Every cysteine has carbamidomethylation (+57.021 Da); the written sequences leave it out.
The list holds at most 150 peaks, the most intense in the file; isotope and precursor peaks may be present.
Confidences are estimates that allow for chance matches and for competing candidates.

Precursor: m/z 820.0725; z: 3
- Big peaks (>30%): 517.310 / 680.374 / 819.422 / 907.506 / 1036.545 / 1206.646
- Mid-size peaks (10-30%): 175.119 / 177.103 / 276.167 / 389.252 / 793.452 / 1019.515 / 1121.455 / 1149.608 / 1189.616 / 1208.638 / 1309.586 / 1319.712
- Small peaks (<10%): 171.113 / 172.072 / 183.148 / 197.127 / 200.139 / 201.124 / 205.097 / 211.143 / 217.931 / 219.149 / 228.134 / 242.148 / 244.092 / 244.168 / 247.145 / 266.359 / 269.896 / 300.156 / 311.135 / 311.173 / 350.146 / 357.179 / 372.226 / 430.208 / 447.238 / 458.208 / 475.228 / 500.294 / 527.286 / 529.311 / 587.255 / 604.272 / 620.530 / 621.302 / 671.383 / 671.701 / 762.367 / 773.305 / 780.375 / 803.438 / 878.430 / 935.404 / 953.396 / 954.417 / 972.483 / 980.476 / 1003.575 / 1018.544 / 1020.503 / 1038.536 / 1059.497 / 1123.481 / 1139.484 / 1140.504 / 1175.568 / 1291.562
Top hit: GFGNVEGEYWLGLENLYQLTR
Est. probability: 99%
Alternative assignments: none in contention
Modifications: none; Elemental formula: C113H164N28O34; Calculated mass: 2457.1965 Da; Mass error: -0.3 ppm; Matched intensity: 71%; Bond coverage: 15 of 20; Observed mass: 2457.196 Da
Peak identities: 171.11 internal-LG | 172.07 internal-GN | 175.12 y1 | 177.10 a2 | 200.14 internal-NL-CO | 205.10 b2 | 228.13 internal-NL | 242.15 internal-QL | 244.09 internal-EN | 276.17 y2 | 300.16 internal-GLE | 357.18 internal-LEN | 372.23 y3-NH3 | 389.25 y3 | 447.24 a5 | 458.21 b5-NH3 | 475.23 b5 | 517.31 y4 | 604.27 b6 | 680.37 y5 | 773.31 b8-NH3 | 793.45 y6 | 907.51 y7 | 953.40 b9 | 1018.54 y8-H2O | 1019.52 y8-NH3 | 1036.55 y8 | 1121.46 b10-H2O | 1139.48 b10 | 1189.62 y10-NH3 | 1206.65 y10 | 1291.56 b12-H2O | 1309.59 b12

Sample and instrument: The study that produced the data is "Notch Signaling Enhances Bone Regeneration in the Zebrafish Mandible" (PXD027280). The sample was sourced from Danio rerio. Conditions of this sample: material: regenerating mandible tissue. The protein sample was treated with trypsin for digestion. The instrument used was Q Exactive HF. These are deconvoluted peaks, so an ion of higher charge, the precursor included, can appear at its 1+ m/z.